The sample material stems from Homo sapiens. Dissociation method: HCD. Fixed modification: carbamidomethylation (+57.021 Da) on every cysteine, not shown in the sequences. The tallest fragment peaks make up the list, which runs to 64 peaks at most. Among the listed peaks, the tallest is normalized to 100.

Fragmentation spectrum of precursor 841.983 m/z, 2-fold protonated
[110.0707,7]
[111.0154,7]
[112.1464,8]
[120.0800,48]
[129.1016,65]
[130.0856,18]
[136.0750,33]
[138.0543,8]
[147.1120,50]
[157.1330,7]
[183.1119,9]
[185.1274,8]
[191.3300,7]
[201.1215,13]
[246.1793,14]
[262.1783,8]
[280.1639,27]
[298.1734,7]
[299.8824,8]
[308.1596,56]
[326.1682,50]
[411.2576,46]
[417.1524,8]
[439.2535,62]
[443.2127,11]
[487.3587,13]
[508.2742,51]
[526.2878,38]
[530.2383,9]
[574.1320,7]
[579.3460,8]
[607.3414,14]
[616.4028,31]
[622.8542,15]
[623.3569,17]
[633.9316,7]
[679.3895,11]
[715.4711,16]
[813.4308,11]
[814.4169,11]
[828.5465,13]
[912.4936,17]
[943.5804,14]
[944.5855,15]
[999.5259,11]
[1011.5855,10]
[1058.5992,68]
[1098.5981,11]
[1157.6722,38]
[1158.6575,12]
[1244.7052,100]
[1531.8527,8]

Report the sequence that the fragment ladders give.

A precursor at m/z 841.983 with charge 2+ means a neutral mass of 1681.951 Da.

y series | from C-terminus | start H2O + H+ (19.018):
y1 147.1120: +128.0942 = K
y2 246.1793: +99.0673 = V
y4 487.3587: +241.1794 = a gap consistent with K + L/I
y5 616.4028: +129.0441 = E
y6 715.4711: +99.0683 = V
y7 828.5465: +113.0754 = L/I
y8 943.5804: +115.0339 = D
y9 1058.5992: +115.0188 = D
y10 1157.6722: +99.0730 = V
y11 1244.7052: +87.0330 = S
Gap between the last y ion and the whole peptide (MH+): 438.25 = a stretch that the mass alone does not identify

b series | from N-terminus | start H+ (1.007):
b? 326.1682: +325.1609 = a stretch that the mass alone does not identify
b? 439.2535: +113.0853 = L/I
b? 526.2878: +87.0343 = S

Partial sequence: [325.1609]LSVDDLVE[241.1794]VK. Leu and Ile weigh the same, so both are written L.

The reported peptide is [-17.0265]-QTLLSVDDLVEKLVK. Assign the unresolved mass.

[-17.0265]-QTL accounts for the 325.1609 gap (calc. 325.164).
KL accounts for the 241.1794 gap (calc. 241.179).
Calculated mass 1681.950 Da; observed 1681.951 Da.

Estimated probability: 99%
Interpreted peaks: {"y1-H2O": 129.1016, "y1-NH3": 130.0856, "y1": 147.1120, "internal LS-H2O": 183.1119, "internal LS": 201.1215, "y2": 246.1793, "a3": 298.1734, "b3-H2O": 308.1596, "b3": 326.1682, "a4": 411.2576, "b4": 439.2535, "internal VDDL": 443.2127, "y4": 487.3587, "b5-H2O": 508.2742, "b5": 526.2878, "y10(2+)": 579.3460, "b6-H2O": 607.3414, "y5": 616.4028, "y11(2+)": 622.8542, "y11(2+) isotope": 623.3569, "y12(2+)": 679.3895, "y6": 715.4711, "y7": 828.5465, "y8": 943.5804, "y8 isotope": 944.5855, "y9": 1058.5992, "y10": 1157.6722, "y11": 1244.7052}